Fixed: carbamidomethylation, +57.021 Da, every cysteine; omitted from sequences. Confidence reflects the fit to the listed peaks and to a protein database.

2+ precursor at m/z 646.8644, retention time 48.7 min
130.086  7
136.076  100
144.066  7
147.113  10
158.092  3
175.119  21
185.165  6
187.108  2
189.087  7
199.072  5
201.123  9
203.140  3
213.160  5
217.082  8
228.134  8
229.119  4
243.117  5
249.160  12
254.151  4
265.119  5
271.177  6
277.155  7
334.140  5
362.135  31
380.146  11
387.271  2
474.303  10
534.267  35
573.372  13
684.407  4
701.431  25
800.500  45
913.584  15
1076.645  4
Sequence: DTYIVQVSVIR [0.99]
Modified residues: none | Molecular formula: C58H97N15O18 | Monoisotopic mass: 1291.7136 Da | Mass error: +0.5 ppm | Bonds covered: 8 of 10
Explained peaks:
130.086  7 <?>
136.076  100 <imm(Y)>
144.066  7 <?>
147.113  10 <?>
158.092  3 <y1-NH3>
175.119  21 <y1>
185.165  6 <int(IV-CO)>
187.108  2 <int(VS)>
189.087  7 <a2>
199.072  5 <b2-H2O>
201.123  9 <?>
203.140  3 <?>
213.160  5 <int(IV)>
217.082  8 <b2>
228.134  8 <int(VQ)>
229.119  4 <?>
243.117  5 <?>
249.160  12 <int(YI-CO)>
254.151  4 <?>
265.119  5 <int(TY)>
271.177  6 <y2-NH3>
277.155  7 <int(YI)>
334.140  5 <?>
362.135  31 <b3-H2O>
380.146  11 <b3>
387.271  2 <y3>
474.303  10 <y4>
534.267  35 <?>
573.372  13 <y5>
684.407  4 <y6-NH3>
701.431  25 <y6>
800.500  45 <y7>
913.584  15 <y8>
1076.645  4 <y9>

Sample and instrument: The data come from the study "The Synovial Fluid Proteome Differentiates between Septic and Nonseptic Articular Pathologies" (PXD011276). Sample source (organism): Equus caballus. Sample conditions: material: synovial fluid; health: osteochondrosis; extract: ProteoMiner low-abundance protein enrichment, on-bead tryptic digest. The proteins were cleaved with trypsin. Run on Q Exactive.